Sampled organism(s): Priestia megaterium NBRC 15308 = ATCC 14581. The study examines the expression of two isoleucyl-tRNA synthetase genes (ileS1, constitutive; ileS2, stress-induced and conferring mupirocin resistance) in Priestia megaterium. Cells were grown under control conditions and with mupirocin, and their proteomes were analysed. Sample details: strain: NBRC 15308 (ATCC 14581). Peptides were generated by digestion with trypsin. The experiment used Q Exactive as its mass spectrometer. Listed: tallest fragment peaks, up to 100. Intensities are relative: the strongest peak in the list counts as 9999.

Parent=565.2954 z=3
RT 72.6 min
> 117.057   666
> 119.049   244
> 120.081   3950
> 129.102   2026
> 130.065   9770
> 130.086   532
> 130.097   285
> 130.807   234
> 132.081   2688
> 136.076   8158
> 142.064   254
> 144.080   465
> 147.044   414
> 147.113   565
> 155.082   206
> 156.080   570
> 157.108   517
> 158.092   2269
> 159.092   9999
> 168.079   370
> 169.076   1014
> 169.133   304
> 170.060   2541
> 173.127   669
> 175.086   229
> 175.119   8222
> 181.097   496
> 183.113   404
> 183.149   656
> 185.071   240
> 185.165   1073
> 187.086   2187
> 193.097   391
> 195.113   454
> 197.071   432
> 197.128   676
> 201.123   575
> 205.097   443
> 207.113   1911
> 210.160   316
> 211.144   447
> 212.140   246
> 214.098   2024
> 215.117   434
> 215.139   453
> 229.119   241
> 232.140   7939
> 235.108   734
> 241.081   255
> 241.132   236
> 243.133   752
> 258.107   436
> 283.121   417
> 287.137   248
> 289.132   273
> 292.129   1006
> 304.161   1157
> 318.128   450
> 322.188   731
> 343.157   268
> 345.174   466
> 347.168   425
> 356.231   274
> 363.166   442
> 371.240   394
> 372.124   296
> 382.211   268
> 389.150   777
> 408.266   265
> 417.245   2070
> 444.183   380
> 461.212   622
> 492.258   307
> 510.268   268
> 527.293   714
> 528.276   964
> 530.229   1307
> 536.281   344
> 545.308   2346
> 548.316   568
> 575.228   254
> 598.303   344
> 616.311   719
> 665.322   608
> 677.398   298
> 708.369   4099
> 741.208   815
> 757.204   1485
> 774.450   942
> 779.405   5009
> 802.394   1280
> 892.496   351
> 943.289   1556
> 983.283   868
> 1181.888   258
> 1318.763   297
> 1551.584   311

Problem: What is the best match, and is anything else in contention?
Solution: KVQEMWLAYQLER [secure, 99%]

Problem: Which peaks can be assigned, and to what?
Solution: 159.092 -> imm. W; 175.119 -> y1; 136.076 -> imm. Y; 779.405 -> y6; 708.369 -> y5; 545.308 -> y4; 158.092 -> y1-NH3; 417.245 -> y3; 207.113 -> internal AY-CO; 802.394 -> b6; 304.161 -> y2; 292.129 -> internal YQ; 528.276 -> y4-NH3; 389.150 -> internal QEM; 243.133 -> internal LE; 235.108 -> internal AY; 616.311 -> b5; 527.293 -> y4-H2O; 157.108 -> y1-H2O; 215.139 -> internal LE-CO; 318.128 -> internal MW; 211.144 -> b2-NH3; 363.166 -> internal AYQ; 258.107 -> internal QE; 892.496 -> y7; 598.303 -> b5-H2O; 210.160 -> b2-H2O; 356.231 -> b3; 575.228 -> internal QEMW; 287.137 -> y2-NH3

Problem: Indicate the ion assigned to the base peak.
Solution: Ion: imm. W. m/z: 159.092. Corresponds to the immonium ion of tryptophan.

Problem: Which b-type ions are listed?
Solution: b3, b5 and b6.